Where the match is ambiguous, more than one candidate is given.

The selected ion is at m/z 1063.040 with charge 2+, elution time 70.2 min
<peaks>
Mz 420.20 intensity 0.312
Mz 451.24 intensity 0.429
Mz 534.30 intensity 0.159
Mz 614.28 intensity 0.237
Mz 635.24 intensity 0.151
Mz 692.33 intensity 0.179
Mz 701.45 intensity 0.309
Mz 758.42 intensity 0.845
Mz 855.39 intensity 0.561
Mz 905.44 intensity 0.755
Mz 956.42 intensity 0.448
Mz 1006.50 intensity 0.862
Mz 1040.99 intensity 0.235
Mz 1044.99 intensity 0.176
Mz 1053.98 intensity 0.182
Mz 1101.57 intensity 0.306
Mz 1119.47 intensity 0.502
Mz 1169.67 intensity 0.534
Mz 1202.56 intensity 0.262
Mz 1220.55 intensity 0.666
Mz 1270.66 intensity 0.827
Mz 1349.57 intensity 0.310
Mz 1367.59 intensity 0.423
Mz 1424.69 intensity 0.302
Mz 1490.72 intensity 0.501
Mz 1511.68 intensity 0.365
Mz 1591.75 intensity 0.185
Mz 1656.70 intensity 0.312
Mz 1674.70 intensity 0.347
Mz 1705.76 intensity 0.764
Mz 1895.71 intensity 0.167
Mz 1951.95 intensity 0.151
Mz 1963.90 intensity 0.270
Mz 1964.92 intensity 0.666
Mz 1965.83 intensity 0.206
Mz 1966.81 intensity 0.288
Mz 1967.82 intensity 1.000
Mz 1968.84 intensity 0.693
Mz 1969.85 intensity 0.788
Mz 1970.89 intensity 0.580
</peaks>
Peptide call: [+304.2071]-DNTGYTYTFGSYK[+304.2071]
Estimated confidence: almost certain
Lower-ranked matches: none
Formula: C85[13C]14H143N17[15N]4O30; Calculated mass: 2124.0661 Da; Matched intensity: 70%; Backbone bonds with an ion: 12 of 12; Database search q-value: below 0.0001; Protein match: Competence-like protein (KY5_2290, A0A291Q6Y2); Species: Streptomyces formicae; Residues the ladder does not order: none
Peaks accounted for: b1 420.20, y1 451.24, b2 534.30, y2 614.28, b3 635.24, b4 692.33, y3 701.45, y4 758.42, b5 855.39, y5 905.44, b6 956.42, y6 1006.50, prec-18(2+) 1053.98, b7-18 1101.57, b7 1119.47, y7 1169.67, b8-18 1202.56, b8 1220.55, y8 1270.66, b9-18 1349.57, b9 1367.59, b10 1424.69, y10 1490.72, b11 1511.68, y11 1591.75, b12-18 1656.70, b12 1674.70, y12 1705.76

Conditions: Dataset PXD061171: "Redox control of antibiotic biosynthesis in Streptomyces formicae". Sampled organism(s): Streptomyces formicae. Sample details: material: whole-cell biomass; medium: SFM agar; time: 5 days growth. Digestion: trypsin. The instrument was Orbitrap Eclipse, and the fragmentation method was CID. MS2 resolution: low (0.5 m/z tolerance).